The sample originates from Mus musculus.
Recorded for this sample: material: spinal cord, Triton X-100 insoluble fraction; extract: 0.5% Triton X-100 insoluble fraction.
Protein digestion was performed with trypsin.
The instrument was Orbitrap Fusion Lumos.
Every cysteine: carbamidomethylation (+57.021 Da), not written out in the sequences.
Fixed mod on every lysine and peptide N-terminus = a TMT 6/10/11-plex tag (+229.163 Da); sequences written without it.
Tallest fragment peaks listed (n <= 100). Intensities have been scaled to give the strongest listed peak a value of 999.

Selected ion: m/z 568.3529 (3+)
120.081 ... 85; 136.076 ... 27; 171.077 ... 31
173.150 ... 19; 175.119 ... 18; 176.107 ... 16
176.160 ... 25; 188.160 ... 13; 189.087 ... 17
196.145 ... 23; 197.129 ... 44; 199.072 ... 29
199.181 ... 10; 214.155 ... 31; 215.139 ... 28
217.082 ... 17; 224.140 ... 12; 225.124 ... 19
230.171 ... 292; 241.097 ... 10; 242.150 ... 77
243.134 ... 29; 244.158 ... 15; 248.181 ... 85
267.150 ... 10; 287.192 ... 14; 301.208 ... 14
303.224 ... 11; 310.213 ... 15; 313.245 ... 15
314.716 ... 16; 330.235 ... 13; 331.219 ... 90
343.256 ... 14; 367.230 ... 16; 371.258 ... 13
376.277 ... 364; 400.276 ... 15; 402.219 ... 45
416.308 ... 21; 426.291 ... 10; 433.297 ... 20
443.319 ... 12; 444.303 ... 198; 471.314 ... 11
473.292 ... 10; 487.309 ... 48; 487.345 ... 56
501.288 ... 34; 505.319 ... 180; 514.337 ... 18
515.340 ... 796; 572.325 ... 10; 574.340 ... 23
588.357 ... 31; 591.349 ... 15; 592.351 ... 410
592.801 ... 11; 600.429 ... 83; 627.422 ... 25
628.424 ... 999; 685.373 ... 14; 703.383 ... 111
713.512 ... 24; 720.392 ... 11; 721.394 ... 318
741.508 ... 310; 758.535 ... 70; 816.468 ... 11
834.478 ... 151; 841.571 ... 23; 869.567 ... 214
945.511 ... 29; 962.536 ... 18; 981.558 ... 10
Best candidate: TLAILQIESEK, confident
PTMs: only the fixed ones | Molecular formula: C71[13C]8H137N15[15N]2O23 | Precursor mass error: +5.1 ppm | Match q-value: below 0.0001 | From protein: NADH dehydrogenase [ubiquinone] 1 beta subcomplex subunit 5, mitochondrial (Ndufb5, Q9CQH3) | Measured neutral mass: 1702.037 Da
Annotated peaks: 189.087 is internal ES-CO, 199.072 is internal ES-H2O, 214.155 is internal LQ-CO, 215.139 is internal IE-CO, 217.082 is internal ES, 225.124 is internal IE-H2O, 230.171 is tag ion, 242.150 is internal LQ, 243.134 is internal IE, 244.158 is y2-H2O^2, 303.224 is a1, 331.219 is b1, 376.277 is y1, 416.308 is a2, 426.291 is b2-H2O, 444.303 is b2, 487.309 is y2-H2O, 487.345 is a3, 505.319 is y2, 515.340 is b3, 574.340 is y3-H2O, 592.351 is y3, 600.429 is a4, 628.424 is b4, 703.383 is y4-H2O, 713.512 is a5, 721.394 is y4, 741.508 is b5, 816.468 is y5-H2O, 834.478 is y5, 841.571 is a6, 869.567 is b6, 945.511 is y6-NH3, 962.536 is y6